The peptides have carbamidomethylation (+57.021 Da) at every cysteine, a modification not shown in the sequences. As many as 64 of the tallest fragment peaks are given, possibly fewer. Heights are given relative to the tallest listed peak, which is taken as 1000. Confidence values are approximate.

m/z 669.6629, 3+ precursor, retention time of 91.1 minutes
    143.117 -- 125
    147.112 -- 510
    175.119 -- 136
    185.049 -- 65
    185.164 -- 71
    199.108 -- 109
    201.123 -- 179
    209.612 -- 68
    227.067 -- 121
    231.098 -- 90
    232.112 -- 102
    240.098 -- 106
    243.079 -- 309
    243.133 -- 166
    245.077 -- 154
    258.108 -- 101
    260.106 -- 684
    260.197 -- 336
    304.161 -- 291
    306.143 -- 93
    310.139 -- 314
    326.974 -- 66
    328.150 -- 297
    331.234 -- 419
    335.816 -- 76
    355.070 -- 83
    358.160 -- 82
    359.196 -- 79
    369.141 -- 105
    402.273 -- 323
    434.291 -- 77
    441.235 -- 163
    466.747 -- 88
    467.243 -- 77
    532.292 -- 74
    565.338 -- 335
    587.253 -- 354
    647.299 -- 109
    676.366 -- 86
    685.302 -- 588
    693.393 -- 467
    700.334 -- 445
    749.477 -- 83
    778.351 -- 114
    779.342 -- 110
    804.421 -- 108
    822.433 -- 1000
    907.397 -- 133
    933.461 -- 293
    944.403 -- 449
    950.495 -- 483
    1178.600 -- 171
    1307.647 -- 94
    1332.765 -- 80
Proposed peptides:
1. VCPTELEDLQEQYAALK, 99%
Formula: C87H139N21O31S | Monoisotopic mass: 2005.9667 Da | Precursor error: +0.1 ppm | Intensity explained: 80% | Backbone bonds with an ion: 13 of 16 | Protein match: Alkyl hydroperoxide reductase C (ahpC, P80239) | Protein positions: 46-62 | Species: Bacillus subtilis | Precursor neutral mass: 2005.967 Da | Order taken from the database: V1-C2, P3-E5
Assigned peaks:
    143.117 -- 125 <?>
    147.112 -- 510 <y1>
    175.119 -- 136 <?>
    185.049 -- 65 <?>
    185.164 -- 71 <?>
    199.108 -- 109 <internal-PT>
    201.123 -- 179 <?>
    209.612 -- 68 <?>
    227.067 -- 121 <internal-ED-H2O>
    231.098 -- 90 <internal-TE>
    232.112 -- 102 <a2>
    240.098 -- 106 <internal-QE-H2O>
    243.079 -- 309 <?>
    243.133 -- 166 <internal-EL>
    245.077 -- 154 <internal-ED>
    258.108 -- 101 <internal-QE>
    260.106 -- 684 <b2>
    260.197 -- 336 <y2>
    304.161 -- 291 <?>
    306.143 -- 93 <internal-YAA>
    310.139 -- 314 <internal-PTE-H2O>
    326.974 -- 66 <?>
    328.150 -- 297 <internal-PTE>
    331.234 -- 419 <y3>
    335.816 -- 76 <?>
    355.070 -- 83 <?>
    358.160 -- 82 <internal-LED>
    359.196 -- 79 <?>
    369.141 -- 105 <?>
    402.273 -- 323 <y4>
    434.291 -- 77 <?>
    441.235 -- 163 <internal-PTEL>
    466.747 -- 88 <y8-H2O^2>
    467.243 -- 77 <y8-NH3^2>
    532.292 -- 74 <y9^2>
    565.338 -- 335 <y5>
    587.253 -- 354 <b5>
    647.299 -- 109 <?>
    676.366 -- 86 <y6-NH3>
    685.302 -- 588 <internal-PTELED>
    693.393 -- 467 <y6>
    700.334 -- 445 <b6>
    749.477 -- 83 <?>
    778.351 -- 114 <?>
    779.342 -- 110 <?>
    804.421 -- 108 <y7-H2O>
    822.433 -- 1000 <y7>
    907.397 -- 133 <?>
    933.461 -- 293 <y8-NH3>
    944.403 -- 449 <b8>
    950.495 -- 483 <y8>
    1178.600 -- 171 <y10>
    1307.647 -- 94 <y11>
    1332.765 -- 80 <?>

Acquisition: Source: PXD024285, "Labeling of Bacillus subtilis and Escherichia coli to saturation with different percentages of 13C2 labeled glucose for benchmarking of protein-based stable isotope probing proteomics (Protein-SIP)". Organisms in this study: Escherichia coli and Bacillus subtilis subsp. subtilis 6051-HGW. Proteins were proteolysed with trypsin. Instrument: Q Exactive Plus; fragmentation: HCD.